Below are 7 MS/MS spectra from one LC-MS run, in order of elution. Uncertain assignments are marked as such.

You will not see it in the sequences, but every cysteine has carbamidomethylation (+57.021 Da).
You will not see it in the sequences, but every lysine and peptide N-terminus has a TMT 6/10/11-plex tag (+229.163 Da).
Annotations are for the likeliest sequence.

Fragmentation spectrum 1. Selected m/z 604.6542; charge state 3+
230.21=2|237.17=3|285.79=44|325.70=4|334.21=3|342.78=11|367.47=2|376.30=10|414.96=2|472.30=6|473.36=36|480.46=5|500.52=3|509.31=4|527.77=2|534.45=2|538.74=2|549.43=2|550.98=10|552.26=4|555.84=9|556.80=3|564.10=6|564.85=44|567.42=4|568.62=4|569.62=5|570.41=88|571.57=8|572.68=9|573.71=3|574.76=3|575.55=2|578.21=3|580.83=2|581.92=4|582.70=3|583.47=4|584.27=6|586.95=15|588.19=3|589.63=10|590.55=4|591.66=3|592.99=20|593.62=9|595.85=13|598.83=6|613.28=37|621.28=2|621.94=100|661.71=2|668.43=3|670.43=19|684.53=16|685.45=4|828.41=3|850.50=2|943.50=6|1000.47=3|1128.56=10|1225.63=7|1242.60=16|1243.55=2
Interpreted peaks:
376.30: y1+ +K
473.36: y2+ +P
237.17: y2++
570.41: y3+ +P
285.79: y3++
684.53: y4+ +N
342.78: y4++
572.68: y8++
480.46: b2+ +HL
567.42: b3+ +S
668.43: b4+ +T
828.41: b5+ +C
943.50: b6+ +D
472.30: b6++
1000.47: b7+ +G
1128.56: b8+ +Q
564.85: b8++
1242.60: b9+ +N
621.94: b9++
670.43: b10++ +P
549.43: b3-H2O+
555.84: b8-H2O++
613.28: b9-H2O++ or b9-NH3++
571.57: y3+ iso1
685.45: y4+ iso1
1243.55: b9+ iso1
Likeliest peptide: HLSTCDGQNPPK
Confidence in the match: 99%
Modified residues: only the fixed ones
Theoretical neutral mass: 1810.9402 Da
Neutral mass: 1810.941 Da
Order taken from the database: H1-L2

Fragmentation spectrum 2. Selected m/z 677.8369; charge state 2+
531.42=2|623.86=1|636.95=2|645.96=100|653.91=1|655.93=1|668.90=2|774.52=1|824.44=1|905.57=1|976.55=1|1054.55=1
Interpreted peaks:
531.42: b3+ +ATE
774.52: b6+ +ATA
905.57: b7+ +M
976.55: b8+ +A
Likeliest peptide: ATEATAMAM(+15.99)GR
Confidence in the match: 90%
Modified residues: oxidation on M9
Theoretical neutral mass: 1353.6584 Da
Neutral mass: 1353.659 Da
Order taken from the database: A1-E3, A4-A6, M9-R11

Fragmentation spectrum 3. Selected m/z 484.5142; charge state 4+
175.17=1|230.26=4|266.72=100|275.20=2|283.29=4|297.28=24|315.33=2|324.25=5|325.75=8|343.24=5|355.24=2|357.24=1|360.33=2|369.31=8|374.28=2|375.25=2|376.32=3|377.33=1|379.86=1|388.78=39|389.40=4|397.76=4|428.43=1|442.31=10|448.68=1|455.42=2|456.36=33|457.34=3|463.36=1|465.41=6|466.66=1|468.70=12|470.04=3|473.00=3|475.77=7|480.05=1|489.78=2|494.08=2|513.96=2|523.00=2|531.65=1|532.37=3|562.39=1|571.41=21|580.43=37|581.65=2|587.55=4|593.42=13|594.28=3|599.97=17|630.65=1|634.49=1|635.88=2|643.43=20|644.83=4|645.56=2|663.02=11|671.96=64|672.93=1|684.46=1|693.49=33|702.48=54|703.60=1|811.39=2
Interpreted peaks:
376.32: y1+ +K
532.37: y2+ +R
266.72: y2++
324.25: y3++ +D
599.97: y8++
643.43: y9++ +S
671.96: y10++ +G
494.08: y11+++ +H
343.24: b1+ +I
456.36: b2+ +I
593.42: b3+ +H
297.28: b3++
325.75: b4++ +G
369.31: b5++ +S
397.76: b6++ +G
580.43: b9++ +YSD
644.83: b10++ +E
702.48: b11++ +D
663.02: y10-H2O++
693.49: b11-H2O++
315.33: a1+
388.78: y4++ or b6-H2O++
571.41: y7++ or b9-H2O++
457.34: b2+ iso1
594.28: b3+ iso1
Likeliest peptide: IIHGSGYSDEDRK
Confidence in the match: 65%
Alternatives: IIHGSGYSDEDKR (prob. 35%)
Different peptides fit this precursor.
Neutral mass: 1934.028 Da

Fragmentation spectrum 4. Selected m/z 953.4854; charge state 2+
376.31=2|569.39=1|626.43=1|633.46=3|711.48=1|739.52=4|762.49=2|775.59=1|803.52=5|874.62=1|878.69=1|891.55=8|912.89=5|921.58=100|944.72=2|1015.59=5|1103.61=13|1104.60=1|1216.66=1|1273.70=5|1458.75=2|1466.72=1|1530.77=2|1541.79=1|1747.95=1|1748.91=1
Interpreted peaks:
376.31: y1+ +K
762.49: y4+ +EQE
891.55: y5+ +E
1103.61: y7+ +PD
803.52: b6+
1015.59: b8+ +PD
1530.77: b12+
944.72: parent-H2O++
1104.60: y7+ iso1
Likeliest peptide: AM(+15.99)GQGLPDEEQEK
Confidence in the match: 99%
Modified residues: oxidation on M2
Theoretical neutral mass: 1904.9555 Da
Neutral mass: 1904.956 Da
Order taken from the database: A1-L6, P7-D8, E10-E12

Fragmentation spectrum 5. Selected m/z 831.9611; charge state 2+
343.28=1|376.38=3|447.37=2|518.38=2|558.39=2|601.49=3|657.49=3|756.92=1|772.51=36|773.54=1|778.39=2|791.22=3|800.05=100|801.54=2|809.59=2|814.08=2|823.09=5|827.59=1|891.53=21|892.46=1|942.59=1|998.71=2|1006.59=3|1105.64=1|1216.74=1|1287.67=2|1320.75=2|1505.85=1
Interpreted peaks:
376.38: y1+ +K
447.37: y2+ +A
518.38: y3+ +A
891.53: y6+ +PEM(+15.99)
1006.59: y7+ +D
343.28: b1+ +L
558.39: b3+ +SQ
657.49: b4+ +V
772.51: b5+ +D
1287.67: b10+
823.09: parent-H2O++
773.54: b5+ iso1
892.46: y6+ iso1
Likeliest peptide: LSQVDPEM(+15.99)AAK
Confidence in the match: 99%
Modified residues: oxidation on M8
Theoretical neutral mass: 1661.9064 Da
Neutral mass: 1661.908 Da
Order taken from the database: S2-Q3, P6-M8

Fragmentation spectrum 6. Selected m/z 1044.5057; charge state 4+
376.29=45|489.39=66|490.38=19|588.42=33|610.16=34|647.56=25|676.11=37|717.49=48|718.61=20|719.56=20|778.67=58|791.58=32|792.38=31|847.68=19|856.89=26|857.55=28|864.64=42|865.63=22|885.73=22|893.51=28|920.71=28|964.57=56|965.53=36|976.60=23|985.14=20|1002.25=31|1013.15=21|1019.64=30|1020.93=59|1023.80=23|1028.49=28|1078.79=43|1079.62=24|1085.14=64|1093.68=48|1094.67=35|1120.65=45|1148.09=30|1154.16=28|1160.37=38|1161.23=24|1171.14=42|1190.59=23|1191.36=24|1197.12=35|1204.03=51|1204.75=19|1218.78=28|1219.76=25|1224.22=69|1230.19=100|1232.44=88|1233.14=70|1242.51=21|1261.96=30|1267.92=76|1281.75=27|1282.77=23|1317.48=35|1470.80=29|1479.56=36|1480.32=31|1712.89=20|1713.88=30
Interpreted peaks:
376.29: y1+ +K
489.39: y2+ +L
588.42: y3+ +V
717.49: y4+ +E
864.64: y5+ +F
1218.78: y8+ +PEQ
1078.79: y17++
1160.37: y18++ +Y
1204.03: y19++ +S
1232.44: y20++ +G
1317.48: y22++ +GI
964.57: b7+
1093.68: b8+ +E
1281.75: b10+ +ST
1712.89: b15+
1242.51: b22++
1479.56: b27++
1233.14: b22-H2O++
490.38: y2+ iso1
718.61: y4+ iso1
865.63: y5+ iso1
965.53: b7+ iso1
1094.67: b8+ iso1
1219.76: y8+ iso1
1282.77: b10+ iso1
Likeliest peptide: YGSLNSLESTSSSGIGSYSTQM(+15.99)SGTDNPEQFEVLK
Confidence in the match: 90%
Modified residues: oxidation on M22
Theoretical neutral mass: 4173.9942 Da
Neutral mass: 4173.994 Da
Order taken from the database: Y1-L7, S9-T10, G14-I15, S19-M22, S23-N27, P28-Q30

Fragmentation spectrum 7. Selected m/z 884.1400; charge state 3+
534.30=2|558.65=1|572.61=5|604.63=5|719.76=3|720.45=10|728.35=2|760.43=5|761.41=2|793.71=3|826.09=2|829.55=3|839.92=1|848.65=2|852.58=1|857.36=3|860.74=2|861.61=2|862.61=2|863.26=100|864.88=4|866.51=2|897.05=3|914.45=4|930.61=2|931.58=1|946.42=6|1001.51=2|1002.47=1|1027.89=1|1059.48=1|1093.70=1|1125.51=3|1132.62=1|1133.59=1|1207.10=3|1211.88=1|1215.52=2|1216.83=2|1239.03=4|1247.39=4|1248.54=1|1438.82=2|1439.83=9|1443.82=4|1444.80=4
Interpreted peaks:
760.43: y6+
1443.82: y13+
604.63: b7++
720.45: b5-NH3+
761.41: y6+ iso1
1444.80: y13+ iso1
Likeliest peptide: GDTSM(+15.99)LKPTLMAAVPEIMDR
Confidence in the match: 80%
Neutral mass: 2649.398 Da

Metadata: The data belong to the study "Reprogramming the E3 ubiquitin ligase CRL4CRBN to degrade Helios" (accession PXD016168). Biological source: Homo sapiens. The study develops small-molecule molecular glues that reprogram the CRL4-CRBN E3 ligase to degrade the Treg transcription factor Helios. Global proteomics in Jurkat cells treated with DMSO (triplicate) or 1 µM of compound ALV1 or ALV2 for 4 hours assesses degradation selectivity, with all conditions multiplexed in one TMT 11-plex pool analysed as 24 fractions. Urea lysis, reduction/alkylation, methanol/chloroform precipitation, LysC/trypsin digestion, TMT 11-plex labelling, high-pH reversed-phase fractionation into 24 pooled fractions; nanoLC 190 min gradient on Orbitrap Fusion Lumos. Recorded for this sample: run type: fraction series; strain: Jurkat; material: cells; health: T-cell acute lymphoblastic leukemia cell line; time: 4 hours; tmt channels: vehicle (DMSO) x3, ALV1 1 µM, ALV2 1 µM; fraction: 16. Cleaved with trypsin. The mass spectrometer used was Orbitrap Fusion Lumos, with CID as the fragmentation method. Low-resolution MS/MS; allow 0.5 m/z on fragment masses.